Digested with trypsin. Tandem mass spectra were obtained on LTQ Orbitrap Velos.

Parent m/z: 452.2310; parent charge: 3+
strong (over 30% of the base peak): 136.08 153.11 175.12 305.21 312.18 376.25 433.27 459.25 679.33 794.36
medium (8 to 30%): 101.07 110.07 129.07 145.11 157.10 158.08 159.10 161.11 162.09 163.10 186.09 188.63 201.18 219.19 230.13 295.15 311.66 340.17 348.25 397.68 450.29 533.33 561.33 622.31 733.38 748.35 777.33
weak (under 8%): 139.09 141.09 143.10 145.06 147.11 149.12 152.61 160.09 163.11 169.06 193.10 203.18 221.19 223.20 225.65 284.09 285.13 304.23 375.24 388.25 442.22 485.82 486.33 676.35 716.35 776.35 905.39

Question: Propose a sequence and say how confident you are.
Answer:
1. (itraq8)-AC(cam)RM(ox)GFHR 90%

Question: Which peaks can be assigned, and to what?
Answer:
| m/z | ion |
|---|---|
| 110.07 | H immonium |
| 175.12 | y1+ |
| 230.13 | y3++ |
| 295.15 | y2-NH3+ |
| 305.21 | tag ion |
| 312.18 | y2+ |
| 348.25 | a1+ |
| 376.25 | b1+ |
| 442.22 | y3-NH3+ |
| 459.25 | y3+ |

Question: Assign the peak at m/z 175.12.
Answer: m/z 175.12 is identified as y1+, representing the last residue (R), charge 1+.

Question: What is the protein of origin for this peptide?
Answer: Uncharacterized protein (PTTT1_LOCUS19249, A0A8J9X3B4), residues 166 to 173.